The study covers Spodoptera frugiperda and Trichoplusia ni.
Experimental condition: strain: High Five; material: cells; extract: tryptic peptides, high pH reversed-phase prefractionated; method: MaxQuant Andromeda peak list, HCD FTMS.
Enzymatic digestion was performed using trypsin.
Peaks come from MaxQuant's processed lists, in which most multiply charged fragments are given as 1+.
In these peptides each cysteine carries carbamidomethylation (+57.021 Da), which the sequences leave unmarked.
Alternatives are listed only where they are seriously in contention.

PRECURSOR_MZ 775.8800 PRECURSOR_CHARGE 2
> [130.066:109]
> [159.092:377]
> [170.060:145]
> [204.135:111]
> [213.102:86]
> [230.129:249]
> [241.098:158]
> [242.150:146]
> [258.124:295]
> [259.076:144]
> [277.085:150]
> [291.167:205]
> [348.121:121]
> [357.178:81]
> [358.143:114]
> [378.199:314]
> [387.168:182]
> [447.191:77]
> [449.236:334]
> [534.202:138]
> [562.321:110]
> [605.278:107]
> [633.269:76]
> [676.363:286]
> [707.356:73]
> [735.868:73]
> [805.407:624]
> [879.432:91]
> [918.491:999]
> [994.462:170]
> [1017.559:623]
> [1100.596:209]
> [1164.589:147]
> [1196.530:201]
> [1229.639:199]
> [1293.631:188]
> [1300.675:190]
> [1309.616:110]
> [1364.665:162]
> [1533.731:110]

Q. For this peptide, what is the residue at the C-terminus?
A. It is lysine (K).

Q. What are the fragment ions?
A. y2 (204.135) | y3 (291.167) | y4 (378.199) | y5 (449.236) | y6 (562.321) | y7 (676.363) | y8 (805.407) | y9 (918.491) | y10 (1017.559) | y11 (1164.589) | y12 (1293.631) | y13 (1364.665) | b2 (258.124) | b3 (387.168) | b4 (534.202) | b5 (633.269) | y11-CH4SO (1100.596) | y12-CH4SO (1229.639) | y13-CH4SO (1300.675) | a2 (230.129) | a5 (605.278) | internal EM(ox)-H2O (259.076) | internal EM(ox) (277.085) | internal AEM(ox) (348.121) | internal IEN (357.178) | internal AEM(ox)V (447.191) | W immonium (159.092)

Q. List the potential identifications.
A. WAEM(ox)VIENIASSGK
Posterior probability: 99%